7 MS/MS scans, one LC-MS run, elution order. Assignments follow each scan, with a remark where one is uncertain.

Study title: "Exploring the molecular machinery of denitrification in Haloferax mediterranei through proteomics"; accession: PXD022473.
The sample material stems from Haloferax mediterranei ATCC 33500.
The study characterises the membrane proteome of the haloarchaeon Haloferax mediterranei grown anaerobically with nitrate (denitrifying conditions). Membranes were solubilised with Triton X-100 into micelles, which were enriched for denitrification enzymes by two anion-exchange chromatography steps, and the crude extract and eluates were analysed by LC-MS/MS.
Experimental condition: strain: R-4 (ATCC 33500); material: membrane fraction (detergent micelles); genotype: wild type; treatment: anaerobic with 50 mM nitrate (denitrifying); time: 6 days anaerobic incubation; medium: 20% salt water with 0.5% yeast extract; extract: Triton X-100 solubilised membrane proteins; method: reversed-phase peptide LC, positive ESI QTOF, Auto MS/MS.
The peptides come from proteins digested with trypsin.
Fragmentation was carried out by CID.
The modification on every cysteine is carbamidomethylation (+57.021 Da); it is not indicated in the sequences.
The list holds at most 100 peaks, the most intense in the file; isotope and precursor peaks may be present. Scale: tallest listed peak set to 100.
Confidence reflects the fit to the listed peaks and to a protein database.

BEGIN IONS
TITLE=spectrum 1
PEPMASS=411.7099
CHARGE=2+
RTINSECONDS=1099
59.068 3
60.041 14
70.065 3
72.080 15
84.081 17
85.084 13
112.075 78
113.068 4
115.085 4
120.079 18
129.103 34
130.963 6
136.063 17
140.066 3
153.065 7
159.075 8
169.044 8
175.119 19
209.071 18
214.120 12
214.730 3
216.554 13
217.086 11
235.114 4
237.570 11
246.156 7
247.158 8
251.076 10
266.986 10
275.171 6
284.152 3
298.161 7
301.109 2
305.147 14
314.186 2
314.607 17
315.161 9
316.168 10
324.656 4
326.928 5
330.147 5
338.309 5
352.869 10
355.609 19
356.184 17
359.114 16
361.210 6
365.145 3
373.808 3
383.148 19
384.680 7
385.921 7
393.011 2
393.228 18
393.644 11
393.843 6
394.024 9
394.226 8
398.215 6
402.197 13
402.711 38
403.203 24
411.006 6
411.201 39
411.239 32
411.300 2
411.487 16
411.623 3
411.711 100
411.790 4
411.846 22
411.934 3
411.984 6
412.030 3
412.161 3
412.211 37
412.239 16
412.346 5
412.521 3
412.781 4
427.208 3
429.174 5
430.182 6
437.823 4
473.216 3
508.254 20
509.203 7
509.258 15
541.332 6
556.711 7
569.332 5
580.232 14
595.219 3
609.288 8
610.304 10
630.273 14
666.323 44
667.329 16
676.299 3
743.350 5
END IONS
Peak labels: 175.119 = y1, 246.156 = y2, 393.228 = y3, 508.254 = y4, 609.288 = y5, 666.323 = y6, 214.120 = b2, 315.161 = b3, 324.656 = b6++, 129.103 = a1, 402.711 = prec-H2O++, 403.203 = prec-NH3++, 411.711 = prec++, 120.079 = imm F, 667.329 = y6 isotope
Suggested sequence: K[+27.9949]GTDFAR (0.80); else [+27.9949]-KGTDFAR (0.10)

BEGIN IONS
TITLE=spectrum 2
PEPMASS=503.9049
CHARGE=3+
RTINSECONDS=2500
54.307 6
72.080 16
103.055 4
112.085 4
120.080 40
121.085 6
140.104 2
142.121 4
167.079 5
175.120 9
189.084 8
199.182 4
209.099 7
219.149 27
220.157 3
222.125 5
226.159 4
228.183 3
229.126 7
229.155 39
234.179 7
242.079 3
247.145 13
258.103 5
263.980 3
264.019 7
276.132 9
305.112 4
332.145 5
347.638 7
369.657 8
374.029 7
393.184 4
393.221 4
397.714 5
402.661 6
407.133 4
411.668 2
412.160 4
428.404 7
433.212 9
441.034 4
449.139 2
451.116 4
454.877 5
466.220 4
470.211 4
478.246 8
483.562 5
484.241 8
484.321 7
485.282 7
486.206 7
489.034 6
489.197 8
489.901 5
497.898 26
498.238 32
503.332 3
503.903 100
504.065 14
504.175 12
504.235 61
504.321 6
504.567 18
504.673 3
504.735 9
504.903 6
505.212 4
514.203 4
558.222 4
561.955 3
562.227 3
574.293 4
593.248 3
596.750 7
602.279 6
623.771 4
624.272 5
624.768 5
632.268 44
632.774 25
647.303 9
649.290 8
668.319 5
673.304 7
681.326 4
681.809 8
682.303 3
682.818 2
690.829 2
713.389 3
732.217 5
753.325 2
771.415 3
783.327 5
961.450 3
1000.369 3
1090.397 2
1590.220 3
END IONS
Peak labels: none made
Suggested sequence: no peptide assigned

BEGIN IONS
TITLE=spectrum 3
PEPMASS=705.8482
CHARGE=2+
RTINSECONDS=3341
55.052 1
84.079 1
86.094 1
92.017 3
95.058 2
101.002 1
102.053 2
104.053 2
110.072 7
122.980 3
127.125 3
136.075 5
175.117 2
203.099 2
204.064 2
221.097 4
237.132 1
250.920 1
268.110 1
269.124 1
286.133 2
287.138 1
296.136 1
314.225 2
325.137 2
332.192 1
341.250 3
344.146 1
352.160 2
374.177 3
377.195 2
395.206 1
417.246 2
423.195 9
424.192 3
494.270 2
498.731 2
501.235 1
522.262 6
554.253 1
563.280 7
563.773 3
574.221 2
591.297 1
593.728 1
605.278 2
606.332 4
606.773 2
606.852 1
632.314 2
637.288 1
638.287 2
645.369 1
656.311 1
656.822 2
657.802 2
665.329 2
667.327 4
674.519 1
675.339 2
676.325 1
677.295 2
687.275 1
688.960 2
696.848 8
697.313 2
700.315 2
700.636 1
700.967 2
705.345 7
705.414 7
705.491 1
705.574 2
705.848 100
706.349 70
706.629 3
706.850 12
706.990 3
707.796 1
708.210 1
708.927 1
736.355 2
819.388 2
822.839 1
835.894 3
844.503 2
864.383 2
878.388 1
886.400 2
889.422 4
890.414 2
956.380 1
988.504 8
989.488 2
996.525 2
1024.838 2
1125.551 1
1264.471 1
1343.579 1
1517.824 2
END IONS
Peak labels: 175.117 = y1, 417.246 = y3, 675.339 = y5, 889.422 = y7, 988.504 = y8, 1125.551 = y9, 563.280 = y9++, 656.311 = y11++, 423.195 = b4, 522.262 = b5, 637.288 = b6, 736.355 = b7, 424.192 = b8-H2O++, 494.270 = a5, 696.848 = prec-H2O++, 705.848 = prec++, 344.146 = internal DVE, 352.160 = internal HVD, 86.094 = imm L/I, 102.053 = imm E, 110.072 = imm H, 706.349 = prec++ isotope, 706.850 = prec++ 2nd isotope
Suggested sequence: VGEHVDVEELER (0.99)

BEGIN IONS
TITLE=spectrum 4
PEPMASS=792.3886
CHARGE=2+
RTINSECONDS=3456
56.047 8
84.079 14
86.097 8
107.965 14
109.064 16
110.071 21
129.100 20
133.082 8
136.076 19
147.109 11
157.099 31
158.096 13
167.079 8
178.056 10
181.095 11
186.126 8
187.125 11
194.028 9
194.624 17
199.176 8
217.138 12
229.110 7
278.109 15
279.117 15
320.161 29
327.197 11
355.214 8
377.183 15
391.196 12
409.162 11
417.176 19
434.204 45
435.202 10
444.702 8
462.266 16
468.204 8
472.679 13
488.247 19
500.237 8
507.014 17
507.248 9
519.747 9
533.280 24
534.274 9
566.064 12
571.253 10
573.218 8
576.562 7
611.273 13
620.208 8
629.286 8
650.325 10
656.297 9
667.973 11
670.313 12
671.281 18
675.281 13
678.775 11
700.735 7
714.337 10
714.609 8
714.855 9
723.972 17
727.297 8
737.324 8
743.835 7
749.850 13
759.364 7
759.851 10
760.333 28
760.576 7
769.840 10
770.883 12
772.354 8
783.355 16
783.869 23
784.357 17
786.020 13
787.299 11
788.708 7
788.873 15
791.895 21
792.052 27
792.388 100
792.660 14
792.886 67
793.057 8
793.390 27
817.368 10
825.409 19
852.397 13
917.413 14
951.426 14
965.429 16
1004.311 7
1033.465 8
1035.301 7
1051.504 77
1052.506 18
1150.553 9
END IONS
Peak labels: 500.237 = y4, 629.286 = y5, 825.409 = y7, 1051.504 = y9, 1150.553 = y10, 714.337 = y12++, 157.099 = b1, 320.161 = b2, 434.204 = b3, 533.280 = b4, 759.364 = b6, 611.273 = y5-H2O, 417.176 = b3-NH3, 129.100 = a1, 783.869 = prec-NH3++, 792.388 = prec++, 377.183 = internal YNV, 86.097 = imm L/I, 110.071 = imm H, 136.076 = imm Y, 792.886 = prec++ isotope, 793.390 = prec++ 2nd isotope, 1052.506 = y9 isotope
Suggested sequence: [+43.0058]-LYNVPEPVEHTDK (0.85)

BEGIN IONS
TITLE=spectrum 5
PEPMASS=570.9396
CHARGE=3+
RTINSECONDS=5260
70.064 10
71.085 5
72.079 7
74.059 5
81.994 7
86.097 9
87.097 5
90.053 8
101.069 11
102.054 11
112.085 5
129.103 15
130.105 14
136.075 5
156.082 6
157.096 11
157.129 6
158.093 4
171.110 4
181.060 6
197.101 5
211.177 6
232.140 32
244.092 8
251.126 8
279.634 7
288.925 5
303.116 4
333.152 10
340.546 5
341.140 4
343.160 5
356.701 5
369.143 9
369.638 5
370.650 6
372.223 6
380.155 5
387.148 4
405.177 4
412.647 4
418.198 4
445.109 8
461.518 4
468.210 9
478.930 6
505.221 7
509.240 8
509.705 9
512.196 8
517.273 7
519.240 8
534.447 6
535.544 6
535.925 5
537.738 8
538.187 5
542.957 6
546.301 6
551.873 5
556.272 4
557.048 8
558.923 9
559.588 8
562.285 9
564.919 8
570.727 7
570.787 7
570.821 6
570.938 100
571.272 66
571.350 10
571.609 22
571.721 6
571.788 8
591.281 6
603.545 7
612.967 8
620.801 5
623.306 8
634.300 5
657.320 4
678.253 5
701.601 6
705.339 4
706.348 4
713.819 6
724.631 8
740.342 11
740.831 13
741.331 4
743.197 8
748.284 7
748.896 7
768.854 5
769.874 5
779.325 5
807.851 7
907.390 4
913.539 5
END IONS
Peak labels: 232.140 = y2, 418.198 = y4, 517.273 = y5, 705.339 = y7, 620.801 = y12++, 713.819 = y14++, 157.096 = b2, 158.093 = y1-NH3, 768.854 = y15-H2O++, 129.103 = a2, 564.919 = prec-H2O+++, 72.079 = imm V, 74.059 = imm T, 86.097 = imm L/I, 101.069 = imm Q, 112.085 = imm R-NH3, 706.348 = y7 isotope
Suggested sequence: GVQDALDVVASTVADGR, carrying a calcium ion in place of two protons (+37.947 Da) at an undetermined site (0.40)

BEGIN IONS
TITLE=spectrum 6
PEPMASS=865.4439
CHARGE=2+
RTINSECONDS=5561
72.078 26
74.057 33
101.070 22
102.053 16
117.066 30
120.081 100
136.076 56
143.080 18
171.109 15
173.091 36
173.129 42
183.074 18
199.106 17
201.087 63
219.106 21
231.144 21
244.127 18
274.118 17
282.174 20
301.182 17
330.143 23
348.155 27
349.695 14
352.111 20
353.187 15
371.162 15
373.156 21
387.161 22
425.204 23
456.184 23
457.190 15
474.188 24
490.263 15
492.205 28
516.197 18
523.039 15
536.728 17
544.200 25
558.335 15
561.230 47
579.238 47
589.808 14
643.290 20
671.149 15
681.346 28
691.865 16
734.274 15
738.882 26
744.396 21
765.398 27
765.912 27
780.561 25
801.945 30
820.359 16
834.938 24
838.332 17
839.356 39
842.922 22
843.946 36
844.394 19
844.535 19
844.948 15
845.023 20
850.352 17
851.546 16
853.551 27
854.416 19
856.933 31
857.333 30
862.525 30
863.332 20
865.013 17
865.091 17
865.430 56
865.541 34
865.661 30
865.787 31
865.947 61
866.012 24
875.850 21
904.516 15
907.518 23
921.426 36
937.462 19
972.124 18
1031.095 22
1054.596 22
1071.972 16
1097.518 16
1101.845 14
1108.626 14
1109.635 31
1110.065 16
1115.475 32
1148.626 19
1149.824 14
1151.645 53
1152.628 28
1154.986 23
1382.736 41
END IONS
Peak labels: 681.346 = y5, 907.518 = y7, 1054.596 = y8, 1151.645 = y9, 1382.736 = y12, 691.865 = y12++, 765.398 = y13++, 201.087 = b2, 348.155 = b3, 492.205 = b5, 579.238 = b6, 183.074 = b2-H2O, 330.143 = b3-H2O, 387.161 = b4-H2O, 474.188 = b5-H2O, 561.230 = b6-H2O, 173.091 = a2, 856.933 = prec-NH3++, 120.081 = imm F
Suggested sequence: EAFGSSPFILTKFDK[+43.0058] (0.80); else EAFGSSPFILTK[+43.0058]FDK (0.10)

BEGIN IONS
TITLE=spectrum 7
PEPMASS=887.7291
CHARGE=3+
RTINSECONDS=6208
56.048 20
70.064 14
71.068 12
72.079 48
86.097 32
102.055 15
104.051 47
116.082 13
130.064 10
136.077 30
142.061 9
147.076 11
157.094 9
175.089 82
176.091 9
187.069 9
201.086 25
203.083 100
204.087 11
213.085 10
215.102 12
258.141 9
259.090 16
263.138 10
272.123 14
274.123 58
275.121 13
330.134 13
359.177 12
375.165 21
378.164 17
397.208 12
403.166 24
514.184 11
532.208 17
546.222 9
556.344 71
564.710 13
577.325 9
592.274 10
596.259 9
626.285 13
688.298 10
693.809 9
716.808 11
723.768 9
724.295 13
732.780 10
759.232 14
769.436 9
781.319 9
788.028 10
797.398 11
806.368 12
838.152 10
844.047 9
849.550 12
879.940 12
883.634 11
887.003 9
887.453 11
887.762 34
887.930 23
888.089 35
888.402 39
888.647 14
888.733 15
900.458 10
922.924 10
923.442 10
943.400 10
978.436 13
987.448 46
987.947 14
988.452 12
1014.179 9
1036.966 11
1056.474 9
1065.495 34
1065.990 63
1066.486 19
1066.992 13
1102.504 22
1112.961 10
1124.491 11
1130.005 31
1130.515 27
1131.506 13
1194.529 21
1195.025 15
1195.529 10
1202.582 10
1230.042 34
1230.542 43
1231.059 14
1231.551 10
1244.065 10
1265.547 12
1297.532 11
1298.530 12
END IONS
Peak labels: 556.344 = y5, 900.458 = y8, 1102.504 = y10, 922.924 = y16++, 987.448 = y17++, 1036.966 = y18++, 1065.495 = y19++, 1130.005 = y20++, 1194.529 = y21++, 1230.042 = y22++, 1265.547 = y23++, 844.047 = y23+++, 203.083 = b2, 274.123 = b3, 403.166 = b4, 532.208 = b5, 688.298 = b7, 1297.532 = b12, 258.141 = y2-NH3, 592.274 = y11-H2O++, 978.436 = y17-H2O++, 1056.474 = y19-H2O++, 175.089 = a2, 201.086 = internal AE, 215.102 = internal VD, 263.138 = internal YV, 272.123 = internal AAE, 378.164 = internal YVD, 397.208 = internal DPAL, 70.064 = imm P, 72.079 = imm V, 86.097 = imm L/I, 102.055 = imm E, 104.051 = imm M, 136.077 = imm Y, 176.091 = a2 isotope, 204.087 = b2 isotope, 987.947 = y17++ isotope, 988.452 = y17++ 2nd isotope, 1065.990 = y19++ isotope, 1066.486 = y19++ 2nd isotope, 1066.992 = y19++ 3rd isotope, 1130.515 = y20++ isotope, 1195.025 = y21++ isotope, 1195.529 = y21++ 2nd isotope, 1230.542 = y22++ isotope, 1298.530 = b12 isotope
Suggested sequence: MAAEEGVEMLVDYVDSDNDPALQK + a sodium ion in place of a proton (+21.982 Da) (site open) (0.90)